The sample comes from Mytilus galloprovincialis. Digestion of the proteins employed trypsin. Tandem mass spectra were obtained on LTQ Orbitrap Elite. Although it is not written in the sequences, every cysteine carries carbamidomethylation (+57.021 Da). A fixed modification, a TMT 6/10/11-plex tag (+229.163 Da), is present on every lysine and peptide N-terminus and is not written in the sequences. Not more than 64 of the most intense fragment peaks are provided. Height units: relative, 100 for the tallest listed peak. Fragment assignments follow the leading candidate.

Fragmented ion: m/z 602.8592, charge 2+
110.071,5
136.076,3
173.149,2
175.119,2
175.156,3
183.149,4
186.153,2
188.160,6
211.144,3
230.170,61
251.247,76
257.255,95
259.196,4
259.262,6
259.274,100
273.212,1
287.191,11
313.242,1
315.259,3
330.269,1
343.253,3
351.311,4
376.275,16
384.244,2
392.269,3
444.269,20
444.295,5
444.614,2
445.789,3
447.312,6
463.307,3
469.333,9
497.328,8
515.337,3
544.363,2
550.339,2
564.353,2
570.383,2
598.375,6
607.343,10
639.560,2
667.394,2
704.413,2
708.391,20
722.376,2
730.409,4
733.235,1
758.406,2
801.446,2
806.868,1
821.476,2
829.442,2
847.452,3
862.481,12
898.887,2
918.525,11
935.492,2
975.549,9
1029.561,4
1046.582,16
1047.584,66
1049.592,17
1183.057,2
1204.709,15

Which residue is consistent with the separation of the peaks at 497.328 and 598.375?
It works out to 101.047, which fits threonine (T) (residue mass 101.048).

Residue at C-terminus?
Lysine (K).

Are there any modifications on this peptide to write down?
No.

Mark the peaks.
y1 +K (376.275); y2 +A (447.312); y3 +C (607.343); y4 +T (708.391); y5 +I (821.476); y6 +P (918.525); b1 +G (287.191); b2 +P (384.244); b3 +I (497.328); b4 +T (598.375); b5 +C (758.406); b6 +A (829.442); a1 (259.196); a3 (469.333); a4 (570.383); a5 (730.409); a6 (801.446); p (1204.709); tag ion (230.170)

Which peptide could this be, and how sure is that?
GPITCAK
How sure: high